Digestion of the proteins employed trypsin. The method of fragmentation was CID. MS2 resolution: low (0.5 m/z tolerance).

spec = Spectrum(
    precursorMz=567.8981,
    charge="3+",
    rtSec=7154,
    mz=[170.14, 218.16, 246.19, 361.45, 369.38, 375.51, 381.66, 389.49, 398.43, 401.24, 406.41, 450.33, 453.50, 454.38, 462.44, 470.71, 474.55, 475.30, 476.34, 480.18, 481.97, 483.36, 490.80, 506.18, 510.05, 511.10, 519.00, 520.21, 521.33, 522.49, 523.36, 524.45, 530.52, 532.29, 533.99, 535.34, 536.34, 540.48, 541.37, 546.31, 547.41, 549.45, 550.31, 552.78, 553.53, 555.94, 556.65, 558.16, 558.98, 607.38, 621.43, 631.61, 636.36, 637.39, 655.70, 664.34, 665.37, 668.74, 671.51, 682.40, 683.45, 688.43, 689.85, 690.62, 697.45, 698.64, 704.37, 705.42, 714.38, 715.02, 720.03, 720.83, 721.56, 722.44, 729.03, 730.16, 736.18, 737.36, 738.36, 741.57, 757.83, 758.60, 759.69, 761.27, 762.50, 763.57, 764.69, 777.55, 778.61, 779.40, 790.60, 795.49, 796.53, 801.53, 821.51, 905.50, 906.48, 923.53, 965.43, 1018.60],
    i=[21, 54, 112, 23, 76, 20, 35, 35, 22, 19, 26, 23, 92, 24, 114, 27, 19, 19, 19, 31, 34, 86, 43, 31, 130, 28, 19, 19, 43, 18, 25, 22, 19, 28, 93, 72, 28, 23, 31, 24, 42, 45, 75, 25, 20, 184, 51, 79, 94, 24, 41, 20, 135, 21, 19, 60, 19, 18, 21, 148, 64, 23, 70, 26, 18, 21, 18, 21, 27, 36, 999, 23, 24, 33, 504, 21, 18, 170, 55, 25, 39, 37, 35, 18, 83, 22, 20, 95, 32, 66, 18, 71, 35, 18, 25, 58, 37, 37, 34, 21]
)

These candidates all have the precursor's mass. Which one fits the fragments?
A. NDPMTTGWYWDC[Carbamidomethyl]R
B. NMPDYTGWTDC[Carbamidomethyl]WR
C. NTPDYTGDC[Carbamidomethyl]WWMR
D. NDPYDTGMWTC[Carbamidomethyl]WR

B, which is NMPDYTGWTDC[Carbamidomethyl]WR.

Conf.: 0.99
Matched peaks: [(521.33, "y_3 +C[Carbamidomethyl]WR"), (636.36, "y_4 +D"), (737.36, "y_5 +T"), (923.53, "y_6 +W"), (462.44, "y_6^2"), (729.03, "y_11^2"), (246.19, "b_2 +NM"), (621.43, "b_5 +PDY"), (722.44, "b_6 +T"), (779.40, "b_7 +G"), (965.43, "b_8 +W"), (483.36, "b_8^2"), (533.99, "b_9^2 +T"), (453.50, "y_6-18^2"), (720.03, "y_11-18^2"), (218.16, "a_2"), (522.49, "y_3 iso1"), (637.39, "y_4 iso1"), (738.36, "y_5 iso1")]